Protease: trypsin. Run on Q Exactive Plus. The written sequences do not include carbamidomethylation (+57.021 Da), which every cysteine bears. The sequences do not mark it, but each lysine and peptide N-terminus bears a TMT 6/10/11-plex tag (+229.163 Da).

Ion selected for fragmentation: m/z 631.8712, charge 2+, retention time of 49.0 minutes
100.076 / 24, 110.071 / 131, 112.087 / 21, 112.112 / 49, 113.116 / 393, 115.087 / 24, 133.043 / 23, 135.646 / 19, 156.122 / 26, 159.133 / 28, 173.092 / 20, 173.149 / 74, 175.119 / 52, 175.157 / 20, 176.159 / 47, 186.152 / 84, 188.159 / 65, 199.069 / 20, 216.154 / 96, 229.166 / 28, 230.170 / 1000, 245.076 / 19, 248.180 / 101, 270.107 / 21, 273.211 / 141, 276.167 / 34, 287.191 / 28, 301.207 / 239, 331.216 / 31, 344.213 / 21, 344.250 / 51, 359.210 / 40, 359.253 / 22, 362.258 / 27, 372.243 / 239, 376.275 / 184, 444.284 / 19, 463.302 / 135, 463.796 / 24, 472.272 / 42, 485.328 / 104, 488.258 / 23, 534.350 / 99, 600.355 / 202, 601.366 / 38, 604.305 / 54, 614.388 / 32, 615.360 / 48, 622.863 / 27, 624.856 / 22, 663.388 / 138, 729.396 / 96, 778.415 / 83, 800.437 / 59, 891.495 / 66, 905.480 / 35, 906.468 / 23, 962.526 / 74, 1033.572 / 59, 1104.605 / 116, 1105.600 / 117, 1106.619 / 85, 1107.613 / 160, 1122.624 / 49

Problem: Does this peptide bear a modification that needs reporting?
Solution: No modifications to list.

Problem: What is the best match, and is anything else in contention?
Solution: AAIDEASK (prob. 99%)

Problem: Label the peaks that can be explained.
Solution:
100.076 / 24 [?], 110.071 / 131 [?], 112.087 / 21 [?], 112.112 / 49 [?], 113.116 / 393 [?], 115.087 / 24 [?], 133.043 / 23 [?], 135.646 / 19 [?], 156.122 / 26 [?], 159.133 / 28 [?], 173.092 / 20 [?], 173.149 / 74 [?], 175.119 / 52 [?], 175.157 / 20 [?], 176.159 / 47 [?], 186.152 / 84 [?], 188.159 / 65 [?], 199.069 / 20 [?], 216.154 / 96 [?], 229.166 / 28 [?], 230.170 / 1000 [tag ion], 245.076 / 19 [?], 248.180 / 101 [?], 270.107 / 21 [?], 273.211 / 141 [a1], 276.167 / 34 [?], 287.191 / 28 [?], 301.207 / 239 [b1], 331.216 / 31 [?], 344.213 / 21 [?], 344.250 / 51 [a2], 359.210 / 40 [?], 359.253 / 22 [y1-NH3], 362.258 / 27 [?], 372.243 / 239 [b2], 376.275 / 184 [y1], 444.284 / 19 [?], 463.302 / 135 [y2], 463.796 / 24 [?], 472.272 / 42 [?], 485.328 / 104 [b3], 488.258 / 23 [?], 534.350 / 99 [y3], 600.355 / 202 [b4], 601.366 / 38 [?], 604.305 / 54 [?], 614.388 / 32 [?], 615.360 / 48 [?], 622.863 / 27 [precursor-H2O²⁺], 624.856 / 22 [?], 663.388 / 138 [y4], 729.396 / 96 [b5], 778.415 / 83 [y5], 800.437 / 59 [b6], 891.495 / 66 [y6], 905.480 / 35 [?], 906.468 / 23 [?], 962.526 / 74 [y7], 1033.572 / 59 [?], 1104.605 / 116 [?], 1105.600 / 117 [?], 1106.619 / 85 [?], 1107.613 / 160 [?], 1122.624 / 49 [?]

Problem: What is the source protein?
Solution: Apolipoprotein A-I (APOA1, P15497), residues 253 to 260.

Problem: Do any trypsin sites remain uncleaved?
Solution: Missed cleavages: none.

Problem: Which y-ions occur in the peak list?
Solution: y1, y2, y3, y4, y5, y6 and y7.